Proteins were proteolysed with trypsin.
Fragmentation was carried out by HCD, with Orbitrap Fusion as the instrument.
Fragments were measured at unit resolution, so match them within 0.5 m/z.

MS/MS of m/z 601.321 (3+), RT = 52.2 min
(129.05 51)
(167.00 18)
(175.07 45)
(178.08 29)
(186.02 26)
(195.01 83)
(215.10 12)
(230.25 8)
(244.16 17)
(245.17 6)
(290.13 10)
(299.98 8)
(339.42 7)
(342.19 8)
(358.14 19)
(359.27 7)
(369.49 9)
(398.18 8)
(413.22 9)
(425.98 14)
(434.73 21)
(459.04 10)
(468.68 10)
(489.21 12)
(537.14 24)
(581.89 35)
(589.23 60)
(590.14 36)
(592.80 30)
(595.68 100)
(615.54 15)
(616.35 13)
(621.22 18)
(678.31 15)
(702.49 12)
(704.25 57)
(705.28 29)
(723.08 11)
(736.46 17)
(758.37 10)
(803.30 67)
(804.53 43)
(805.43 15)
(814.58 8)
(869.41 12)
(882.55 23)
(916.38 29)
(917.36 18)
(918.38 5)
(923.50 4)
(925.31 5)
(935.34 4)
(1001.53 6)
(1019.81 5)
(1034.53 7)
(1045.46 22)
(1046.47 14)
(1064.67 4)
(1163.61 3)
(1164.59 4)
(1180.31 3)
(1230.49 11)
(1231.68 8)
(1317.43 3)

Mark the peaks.
167.00  a2
175.07  y1
195.01  b2
230.25  b4++
290.13  y2
358.14  b3
434.73  b8-H2O++
459.04  b4 or y8++
589.23  y5
704.25  y6
705.28  y6 isotope
723.08  y13++
803.30  y7
814.58  b15++
916.38  y8
917.36  y8 isotope
1045.46  y9
1046.47  y9 isotope
1230.49  y11
1231.68  y11 isotope

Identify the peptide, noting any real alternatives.
* GHYTIGKEIVDSVLDR - 99%